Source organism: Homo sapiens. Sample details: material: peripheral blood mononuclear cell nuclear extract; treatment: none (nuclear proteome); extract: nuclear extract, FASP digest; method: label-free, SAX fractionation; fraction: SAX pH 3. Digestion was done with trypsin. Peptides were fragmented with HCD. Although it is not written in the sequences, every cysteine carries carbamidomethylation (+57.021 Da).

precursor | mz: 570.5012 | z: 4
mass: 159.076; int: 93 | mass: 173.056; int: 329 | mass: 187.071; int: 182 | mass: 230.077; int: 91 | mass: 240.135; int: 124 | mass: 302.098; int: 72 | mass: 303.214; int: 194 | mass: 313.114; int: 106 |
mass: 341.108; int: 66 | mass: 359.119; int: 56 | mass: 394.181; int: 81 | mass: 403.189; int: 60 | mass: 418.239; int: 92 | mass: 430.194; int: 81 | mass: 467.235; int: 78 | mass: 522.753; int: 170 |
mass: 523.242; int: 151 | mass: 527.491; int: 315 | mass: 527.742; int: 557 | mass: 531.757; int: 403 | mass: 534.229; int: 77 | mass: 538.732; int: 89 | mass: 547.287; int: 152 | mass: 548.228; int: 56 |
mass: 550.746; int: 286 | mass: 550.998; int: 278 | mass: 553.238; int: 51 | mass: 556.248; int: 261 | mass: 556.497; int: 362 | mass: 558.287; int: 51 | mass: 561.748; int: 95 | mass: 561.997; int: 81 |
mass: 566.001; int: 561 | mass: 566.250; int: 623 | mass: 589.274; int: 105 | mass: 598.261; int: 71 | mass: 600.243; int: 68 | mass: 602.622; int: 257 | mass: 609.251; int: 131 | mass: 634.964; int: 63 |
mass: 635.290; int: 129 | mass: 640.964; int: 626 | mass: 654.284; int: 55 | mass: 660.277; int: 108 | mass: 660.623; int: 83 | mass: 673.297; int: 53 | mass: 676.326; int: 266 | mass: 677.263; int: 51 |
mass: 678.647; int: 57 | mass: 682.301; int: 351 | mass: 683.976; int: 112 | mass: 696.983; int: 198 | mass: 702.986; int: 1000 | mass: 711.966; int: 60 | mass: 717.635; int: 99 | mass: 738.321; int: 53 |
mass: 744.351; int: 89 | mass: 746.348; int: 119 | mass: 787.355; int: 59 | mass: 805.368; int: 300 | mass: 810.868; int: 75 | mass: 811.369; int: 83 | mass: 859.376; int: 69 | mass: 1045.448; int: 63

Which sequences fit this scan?
GN(deam)GEDGKEKGEDEKEEEDRK
Posterior probability: 0.90

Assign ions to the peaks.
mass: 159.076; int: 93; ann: int. GE-CO | mass: 173.056; int: 329; ann: b2 | mass: 187.071; int: 182; ann: int. GE | mass: 230.077; int: 91; ann: b3 | mass: 240.135; int: 124; ann: ? | mass: 302.098; int: 72; ann: int. N(deam)GE | mass: 303.214; int: 194; ann: y2 | mass: 313.114; int: 106; ann: ? |
mass: 341.108; int: 66; ann: b4-H2O | mass: 359.119; int: 56; ann: b4 | mass: 394.181; int: 81; ann: y6-H2O++ | mass: 403.189; int: 60; ann: y6++ | mass: 418.239; int: 92; ann: y3 | mass: 430.194; int: 81; ann: int. EDGK | mass: 467.235; int: 78; ann: y7++ | mass: 522.753; int: 170; ann: y8-H2O++ |
mass: 523.242; int: 151; ann: y8-NH3++ | mass: 527.491; int: 315; ann: y18++++ | mass: 527.742; int: 557; ann: y18++++ isotope | mass: 531.757; int: 403; ann: y8++ | mass: 534.229; int: 77; ann: ? | mass: 538.732; int: 89; ann: ? | mass: 547.287; int: 152; ann: y4 | mass: 548.228; int: 56; ann: ? |
mass: 550.746; int: 286; ann: ? | mass: 550.998; int: 278; ann: ? | mass: 553.238; int: 51; ann: ? | mass: 556.248; int: 261; ann: y19++++ | mass: 556.497; int: 362; ann: y19++++ isotope | mass: 558.287; int: 51; ann: ? | mass: 561.748; int: 95; ann: ? | mass: 561.997; int: 81; ann: ? |
mass: 566.001; int: 561; ann: parent-H2O++++ | mass: 566.250; int: 623; ann: parent-NH3++++ | mass: 589.274; int: 105; ann: y9++ | mass: 598.261; int: 71; ann: ? | mass: 600.243; int: 68; ann: b12-H2O++ | mass: 602.622; int: 257; ann: y15+++ | mass: 609.251; int: 131; ann: b12++ | mass: 634.964; int: 63; ann: ? |
mass: 635.290; int: 129; ann: ? | mass: 640.964; int: 626; ann: y16+++ | mass: 654.284; int: 55; ann: ? | mass: 660.277; int: 108; ann: ? | mass: 660.623; int: 83; ann: ? | mass: 673.297; int: 53; ann: y11-H2O++ | mass: 676.326; int: 266; ann: y5 | mass: 677.263; int: 51; ann: ? |
mass: 678.647; int: 57; ann: ? | mass: 682.301; int: 351; ann: y11++ | mass: 683.976; int: 112; ann: y17+++ | mass: 696.983; int: 198; ann: ? | mass: 702.986; int: 1000; ann: y18+++ | mass: 711.966; int: 60; ann: ? | mass: 717.635; int: 99; ann: ? | mass: 738.321; int: 53; ann: ? |
mass: 744.351; int: 89; ann: ? | mass: 746.348; int: 119; ann: y12++ | mass: 787.355; int: 59; ann: y6-H2O | mass: 805.368; int: 300; ann: y6 | mass: 810.868; int: 75; ann: y13++ | mass: 811.369; int: 83; ann: y13++ isotope | mass: 859.376; int: 69; ann: ? | mass: 1045.448; int: 63; ann: ?